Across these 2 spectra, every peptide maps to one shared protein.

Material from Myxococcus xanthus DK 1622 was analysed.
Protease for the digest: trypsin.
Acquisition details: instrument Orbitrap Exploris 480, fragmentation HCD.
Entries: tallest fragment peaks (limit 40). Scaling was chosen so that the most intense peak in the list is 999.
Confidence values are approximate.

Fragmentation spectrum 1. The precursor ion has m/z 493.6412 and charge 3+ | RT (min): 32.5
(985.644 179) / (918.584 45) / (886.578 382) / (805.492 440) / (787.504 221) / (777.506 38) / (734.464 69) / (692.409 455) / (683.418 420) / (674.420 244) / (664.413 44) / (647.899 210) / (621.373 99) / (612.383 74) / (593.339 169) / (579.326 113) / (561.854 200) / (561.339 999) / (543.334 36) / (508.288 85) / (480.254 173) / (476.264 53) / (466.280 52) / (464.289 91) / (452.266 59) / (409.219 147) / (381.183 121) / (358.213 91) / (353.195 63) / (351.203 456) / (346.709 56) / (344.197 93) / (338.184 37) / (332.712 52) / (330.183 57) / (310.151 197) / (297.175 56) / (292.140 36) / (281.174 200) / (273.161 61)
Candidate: LAATHVVIIPIFGK (high)
Peak assignments: 561.339 -> y5+, 351.203 -> y3+, 692.409 -> b7+, 805.492 -> b8+, 683.418 -> y13++, 886.578 -> y8+, 674.420 -> y6+, 787.504 -> y7+, 647.899 -> y12++, 281.174 -> y5++, 561.854 -> y10++, 310.151 -> internal ATH, 985.644 -> y9+, 593.339 -> b6+, 409.219 -> internal ATHV, 464.289 -> y4+, 358.213 -> internal PIF, 612.383 -> y11++, 346.709 -> b7++, 297.175 -> b6++, 476.264 -> b5-H2O+, 918.584 -> b9+, 664.413 -> a7+, 338.184 -> internal THV, 292.140 -> internal ATH-H2O

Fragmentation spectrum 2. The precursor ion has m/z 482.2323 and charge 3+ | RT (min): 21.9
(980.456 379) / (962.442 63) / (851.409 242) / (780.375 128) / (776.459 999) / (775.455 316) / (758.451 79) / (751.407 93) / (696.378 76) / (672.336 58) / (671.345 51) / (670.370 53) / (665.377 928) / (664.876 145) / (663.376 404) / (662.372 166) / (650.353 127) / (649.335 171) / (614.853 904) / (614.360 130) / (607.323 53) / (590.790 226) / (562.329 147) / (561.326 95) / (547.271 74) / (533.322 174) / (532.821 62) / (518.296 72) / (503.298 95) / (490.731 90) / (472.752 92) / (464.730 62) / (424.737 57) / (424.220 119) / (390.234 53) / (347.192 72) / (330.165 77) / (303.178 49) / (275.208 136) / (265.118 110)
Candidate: TYSIEAMMQDKK (high)
Peak assignments: 980.456 -> y8+, 851.409 -> y7+, 590.790 -> y10++, 649.335 -> y5+, 275.208 -> y2+, 780.375 -> y6+, 265.118 -> b2+, 490.731 -> y8++, 330.165 -> internal SIE, 547.271 -> y9++, 518.296 -> y4+, 962.442 -> y8-H2O+, 390.234 -> y3+

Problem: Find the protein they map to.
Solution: Proline--tRNA ligase (proS, Q1CXV1).

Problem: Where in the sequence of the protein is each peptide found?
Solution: TYSIEAMMQDKK (215-226), LAATHVVIIPIFGK (289-302).

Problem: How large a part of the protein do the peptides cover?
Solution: 26 out of 483 residues (5%).